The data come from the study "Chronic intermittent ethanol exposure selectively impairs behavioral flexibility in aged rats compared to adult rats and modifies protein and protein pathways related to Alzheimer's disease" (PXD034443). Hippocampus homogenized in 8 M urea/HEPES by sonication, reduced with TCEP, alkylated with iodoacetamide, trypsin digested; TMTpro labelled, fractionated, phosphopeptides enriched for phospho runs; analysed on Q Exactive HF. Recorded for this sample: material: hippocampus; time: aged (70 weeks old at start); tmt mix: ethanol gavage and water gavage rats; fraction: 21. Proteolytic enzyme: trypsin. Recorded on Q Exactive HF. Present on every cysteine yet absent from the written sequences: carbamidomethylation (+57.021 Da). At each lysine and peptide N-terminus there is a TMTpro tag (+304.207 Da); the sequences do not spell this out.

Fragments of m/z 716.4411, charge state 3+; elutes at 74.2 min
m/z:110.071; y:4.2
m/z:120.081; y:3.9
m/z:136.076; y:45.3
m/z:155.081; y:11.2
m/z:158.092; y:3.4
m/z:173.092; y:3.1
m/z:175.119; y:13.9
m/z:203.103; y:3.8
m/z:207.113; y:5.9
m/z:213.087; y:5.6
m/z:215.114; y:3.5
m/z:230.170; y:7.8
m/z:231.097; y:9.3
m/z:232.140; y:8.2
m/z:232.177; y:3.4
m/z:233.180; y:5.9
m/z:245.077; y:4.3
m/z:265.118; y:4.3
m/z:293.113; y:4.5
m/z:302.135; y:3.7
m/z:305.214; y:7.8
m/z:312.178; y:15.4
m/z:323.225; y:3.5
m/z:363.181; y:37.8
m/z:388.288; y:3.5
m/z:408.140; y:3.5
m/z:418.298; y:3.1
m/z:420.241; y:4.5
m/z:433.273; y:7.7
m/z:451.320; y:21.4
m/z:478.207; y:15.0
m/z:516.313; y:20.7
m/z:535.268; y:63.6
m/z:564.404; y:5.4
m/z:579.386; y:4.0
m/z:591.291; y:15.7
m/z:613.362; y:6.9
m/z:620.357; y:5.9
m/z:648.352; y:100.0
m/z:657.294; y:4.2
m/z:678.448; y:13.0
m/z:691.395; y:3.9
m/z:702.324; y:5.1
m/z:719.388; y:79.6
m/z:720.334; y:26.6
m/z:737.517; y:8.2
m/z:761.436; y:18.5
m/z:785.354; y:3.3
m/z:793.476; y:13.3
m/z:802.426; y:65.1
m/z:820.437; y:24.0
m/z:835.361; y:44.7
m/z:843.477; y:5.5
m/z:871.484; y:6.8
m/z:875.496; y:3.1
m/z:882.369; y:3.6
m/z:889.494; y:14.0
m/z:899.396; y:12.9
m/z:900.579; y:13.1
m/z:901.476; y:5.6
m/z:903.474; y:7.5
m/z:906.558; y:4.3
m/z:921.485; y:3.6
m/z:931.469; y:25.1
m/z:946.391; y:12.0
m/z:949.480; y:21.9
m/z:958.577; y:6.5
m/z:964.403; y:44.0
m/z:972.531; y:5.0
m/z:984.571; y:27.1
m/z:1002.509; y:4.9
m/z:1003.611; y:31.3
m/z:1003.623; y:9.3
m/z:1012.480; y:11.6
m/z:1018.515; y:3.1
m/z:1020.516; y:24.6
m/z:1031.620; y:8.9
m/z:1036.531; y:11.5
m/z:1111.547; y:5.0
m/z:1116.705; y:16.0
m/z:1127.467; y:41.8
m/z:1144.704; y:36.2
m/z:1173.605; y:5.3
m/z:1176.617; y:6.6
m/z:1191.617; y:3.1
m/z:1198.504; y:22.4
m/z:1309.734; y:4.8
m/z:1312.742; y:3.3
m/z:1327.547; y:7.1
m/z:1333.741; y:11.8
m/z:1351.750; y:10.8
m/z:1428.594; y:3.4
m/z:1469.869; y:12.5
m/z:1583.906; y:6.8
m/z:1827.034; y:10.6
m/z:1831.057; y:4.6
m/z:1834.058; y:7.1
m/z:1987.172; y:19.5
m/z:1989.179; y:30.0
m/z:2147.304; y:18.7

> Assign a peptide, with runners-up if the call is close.
* KYMLPLDNLK | almost certain, 99%

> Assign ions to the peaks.
Imm-Y 136.076
cleaved tag 305.214
y1 451.320
b3²⁺ 516.313
y2 564.404
y3 678.448
b1 737.517
y4 793.476
b2 900.579
y5 906.558
y6 1003.611
a3 1003.623
b3 1031.620
y7 1116.705
b4 1144.704
b7 1469.869
b8 1583.906
p 2147.304

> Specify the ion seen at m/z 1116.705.
The ion y7 gives the peak at m/z 1116.705; it corresponds to the last 7 residues (LPLDNLK), charge 1+.

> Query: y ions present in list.
y1, y2, y3, y4, y5, y6 and y7.

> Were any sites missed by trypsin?
n = 1; after K1.

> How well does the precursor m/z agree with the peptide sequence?
Against the calculated m/z of 716.4408, the error is +0.4 ppm.